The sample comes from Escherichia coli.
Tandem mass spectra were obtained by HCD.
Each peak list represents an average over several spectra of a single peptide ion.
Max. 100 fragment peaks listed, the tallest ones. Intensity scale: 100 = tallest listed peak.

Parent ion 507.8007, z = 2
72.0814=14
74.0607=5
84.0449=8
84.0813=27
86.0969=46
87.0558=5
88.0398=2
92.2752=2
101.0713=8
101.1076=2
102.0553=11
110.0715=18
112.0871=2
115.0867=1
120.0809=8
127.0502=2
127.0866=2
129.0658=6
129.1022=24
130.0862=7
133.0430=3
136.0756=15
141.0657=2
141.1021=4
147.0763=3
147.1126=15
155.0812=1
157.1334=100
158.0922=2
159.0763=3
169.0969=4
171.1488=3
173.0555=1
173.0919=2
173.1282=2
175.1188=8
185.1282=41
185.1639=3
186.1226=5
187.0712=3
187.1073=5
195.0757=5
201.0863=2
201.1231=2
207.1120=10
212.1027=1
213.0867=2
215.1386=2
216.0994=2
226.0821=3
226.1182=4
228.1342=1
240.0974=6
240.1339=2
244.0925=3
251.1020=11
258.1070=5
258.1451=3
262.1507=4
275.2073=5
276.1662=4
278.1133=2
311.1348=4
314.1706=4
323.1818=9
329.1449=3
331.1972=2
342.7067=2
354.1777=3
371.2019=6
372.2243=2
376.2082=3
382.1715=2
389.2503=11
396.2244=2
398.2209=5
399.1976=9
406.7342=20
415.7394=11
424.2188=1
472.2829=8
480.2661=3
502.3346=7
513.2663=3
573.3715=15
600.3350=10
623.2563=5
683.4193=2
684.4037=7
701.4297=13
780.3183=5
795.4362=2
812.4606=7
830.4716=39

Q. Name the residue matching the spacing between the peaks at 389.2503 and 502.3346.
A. With a residue mass of 113.0841, leucine or isoleucine (L/I) matches the gap of 113.0843.

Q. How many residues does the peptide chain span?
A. 9 amino acid residues.

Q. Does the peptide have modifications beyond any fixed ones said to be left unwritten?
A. No modification to report.

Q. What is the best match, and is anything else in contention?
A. AIEQAINKK (confidence 99%)

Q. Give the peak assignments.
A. 84.0449 is immonium E-H2O, 84.0813 is immonium K-NH3, 86.0969 is immonium L/I, 87.0558 is immonium N, 101.0713 is immonium Q, 101.1076 is immonium K, 102.0553 is immonium E, 129.1022 is y1-H2O, 130.0862 is y1-NH3, 147.1126 is y1, 157.1334 is a2, 185.1282 is b2, 228.1342 is internal IN, 240.0974 is internal EQ-H2O, 258.1070 is internal EQ, 275.2073 is y2, 311.1348 is internal EQA-H2O, 314.1706 is b3, 329.1449 is internal EQA, 342.7067 is y6-NH3^2, 372.2243 is y3-NH3, 389.2503 is y3, 406.7342 is y7-H2O^2, 415.7394 is y7^2, 424.2188 is b4-H2O, 472.2829 is y8^2, 502.3346 is y4, 513.2663 is b5, 573.3715 is y5, 684.4037 is y6-NH3, 701.4297 is y6, 812.4606 is y7-H2O, 830.4716 is y7

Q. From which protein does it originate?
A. DNA-binding transcriptional repressor RacR (racR, P76062), residues 10 to 18.

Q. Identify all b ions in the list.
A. b2, b3 and b5.